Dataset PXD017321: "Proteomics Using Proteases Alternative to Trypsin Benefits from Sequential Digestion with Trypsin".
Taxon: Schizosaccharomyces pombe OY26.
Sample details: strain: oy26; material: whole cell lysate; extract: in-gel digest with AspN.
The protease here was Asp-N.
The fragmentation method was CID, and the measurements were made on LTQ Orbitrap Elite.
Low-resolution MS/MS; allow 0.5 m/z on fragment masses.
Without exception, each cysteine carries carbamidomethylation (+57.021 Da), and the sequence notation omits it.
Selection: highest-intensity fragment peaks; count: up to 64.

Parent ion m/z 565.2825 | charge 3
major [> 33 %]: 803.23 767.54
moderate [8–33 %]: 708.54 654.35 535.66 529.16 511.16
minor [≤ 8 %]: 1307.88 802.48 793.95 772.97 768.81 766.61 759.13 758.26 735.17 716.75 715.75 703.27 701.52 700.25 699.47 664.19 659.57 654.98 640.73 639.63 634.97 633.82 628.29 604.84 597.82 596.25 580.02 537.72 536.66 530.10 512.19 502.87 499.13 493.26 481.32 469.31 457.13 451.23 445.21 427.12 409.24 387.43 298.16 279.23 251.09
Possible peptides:
* DYFGAHTFRVLPEAA | 0.99
Mods: none; Chemical formula: C79H112N20O22; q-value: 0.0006; Organism: Schizosaccharomyces pombe; Measured neutral mass: 1692.826 Da; Stretches of unproven order: D1-Y2, F3-L11, P12-E13
Peak labels: b14 2+ at 803.23, b13 2+ at 767.54, y13 2+ at 708.54, b14 3+ at 535.66, b11 2+ at 654.35, a2 at 251.09, b14-H2O 2+ at 793.95, b2 at 279.23, y13-H2O 2+ at 699.47